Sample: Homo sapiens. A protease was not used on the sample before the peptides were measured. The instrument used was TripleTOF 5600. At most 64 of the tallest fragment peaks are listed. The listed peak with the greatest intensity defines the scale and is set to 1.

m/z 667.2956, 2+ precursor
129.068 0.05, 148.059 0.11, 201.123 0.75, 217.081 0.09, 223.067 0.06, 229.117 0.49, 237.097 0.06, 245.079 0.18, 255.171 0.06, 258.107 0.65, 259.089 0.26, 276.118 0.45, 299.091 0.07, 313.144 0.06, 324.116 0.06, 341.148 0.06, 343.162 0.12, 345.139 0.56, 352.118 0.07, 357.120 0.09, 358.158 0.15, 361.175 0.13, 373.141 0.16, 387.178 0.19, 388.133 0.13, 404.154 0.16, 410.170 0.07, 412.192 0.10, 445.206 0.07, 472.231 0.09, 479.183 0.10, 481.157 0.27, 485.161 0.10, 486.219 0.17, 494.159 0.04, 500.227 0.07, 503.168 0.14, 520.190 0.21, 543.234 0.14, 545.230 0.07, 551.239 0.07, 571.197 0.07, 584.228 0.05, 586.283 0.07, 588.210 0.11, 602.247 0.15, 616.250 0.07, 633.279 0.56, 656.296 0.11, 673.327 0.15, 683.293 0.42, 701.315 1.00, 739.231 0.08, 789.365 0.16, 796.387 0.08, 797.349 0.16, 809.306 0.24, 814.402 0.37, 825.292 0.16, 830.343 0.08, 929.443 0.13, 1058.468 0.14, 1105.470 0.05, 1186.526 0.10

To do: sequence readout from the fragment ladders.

For the precursor at m/z 667.2956 in charge state 2+, the neutral mass is 1332.577 Da.

y ladder from the C-terminus, baseline water + proton = 19.018:
y1 148.059: +129.041 = E
y2 276.118: +128.059 = Q
y4 520.190: +244.072 = a gap, perhaps D + E, or M(+15.99) + P
y5 633.279: +113.089 = L/I
y? 789.365: +156.086 = a gap, perhaps R, or G + V
y? 1105.470: +316.105 = residues not identified by this step
Last y ion to MH+: 228.11 = a gap, perhaps D + L/I, or E + V

The b-ion series, read from the N-terminus, with a start of 1.007 (one proton):
b2 229.117: +228.110 = a gap, perhaps D + L/I, or E + V, or M + P
b3 343.162: +114.045 = N
b5 545.230: +202.068 = a gap, perhaps A + M, or C + V, or D + S
b6 602.247: +57.017 = G
b7 701.315: +99.068 = V
b8 814.402: +113.087 = L/I
b9 929.443: +115.041 = D
b10 1058.468: +129.025 = E
b11 1186.526: +128.058 = Q
Taking water and the last b ion from MH+ leaves 129.05 = E

These steps get as far as [228.110 Da]N[202.068 Da]GVLDEQE, leaving the gaps open. Mass does not tell L from I, so L stands for either.

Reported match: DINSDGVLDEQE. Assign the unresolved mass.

228.110 Da is DI, whose residues add up to 228.111.
202.068 Da is SD, whose residues add up to 202.059.
Calculated mass 1332.568 Da; observed 1332.577 Da.

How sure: high, 99%
Identified fragments:
- 148.059: y1
- 201.123: a2
- 217.081: DE-CO internal
- 229.117: b2
- 245.079: DE internal
- 258.107: y2-H2O
- 259.089: y2-NH3
- 276.118: y2
- 343.162: b3
- 358.158: LDE internal
- 373.141: DEQ internal
- 388.133: y3-NH3
- 412.192: b4-H2O
- 486.219: LDEQ internal
- 503.168: y4-NH3
- 520.190: y4
- 545.230: b5
- 584.228: b6-H2O
- 602.247: b6
- 616.250: y5-NH3
- 633.279: y5
- 673.327: a7
- 683.293: b7-H2O
- 701.315: b7
- 789.365: y7
- 796.387: b8-H2O
- 797.349: b8-NH3
- 814.402: b8
- 929.443: b9
- 1058.468: b10
- 1105.470: y10
- 1186.526: b11